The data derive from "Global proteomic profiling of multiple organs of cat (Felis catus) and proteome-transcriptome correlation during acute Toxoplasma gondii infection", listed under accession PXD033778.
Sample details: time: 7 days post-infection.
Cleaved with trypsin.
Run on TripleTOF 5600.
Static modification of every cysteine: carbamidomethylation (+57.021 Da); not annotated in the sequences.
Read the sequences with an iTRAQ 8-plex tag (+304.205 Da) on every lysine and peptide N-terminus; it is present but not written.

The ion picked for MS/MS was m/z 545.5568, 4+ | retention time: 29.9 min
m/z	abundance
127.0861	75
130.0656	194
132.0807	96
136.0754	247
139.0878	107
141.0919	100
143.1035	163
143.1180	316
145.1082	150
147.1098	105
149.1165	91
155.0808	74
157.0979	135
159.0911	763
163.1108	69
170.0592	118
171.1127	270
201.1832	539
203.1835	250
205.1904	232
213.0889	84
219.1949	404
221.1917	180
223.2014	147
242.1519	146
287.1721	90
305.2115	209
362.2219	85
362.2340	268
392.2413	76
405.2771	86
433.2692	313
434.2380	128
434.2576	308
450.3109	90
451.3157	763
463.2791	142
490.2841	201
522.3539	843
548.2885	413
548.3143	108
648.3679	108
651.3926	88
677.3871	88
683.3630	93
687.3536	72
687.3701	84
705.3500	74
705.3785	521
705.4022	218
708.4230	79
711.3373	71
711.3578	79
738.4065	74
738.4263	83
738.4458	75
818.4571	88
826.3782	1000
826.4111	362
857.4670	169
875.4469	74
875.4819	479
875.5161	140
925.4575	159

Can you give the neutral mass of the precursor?
Subtract 1.00728 from the m/z and multiply the result by 4: 2178.198 Da.

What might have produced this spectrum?
  GAGTGGLGLAVEGPSEAK (99%)

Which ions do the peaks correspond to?
whole tag = 305.2115; b1 = 362.2340; a2 = 405.2771; b2 = 433.2692; y1 = 451.3157; b3 = 490.2841; y2 = 522.3539; b5 = 648.3679; y3 = 651.3926; a6 = 677.3871; b6-H2O = 687.3701; b6 = 705.3785; y4 = 738.4263; b7 = 818.4571; b8-H2O = 857.4670; b8 = 875.4819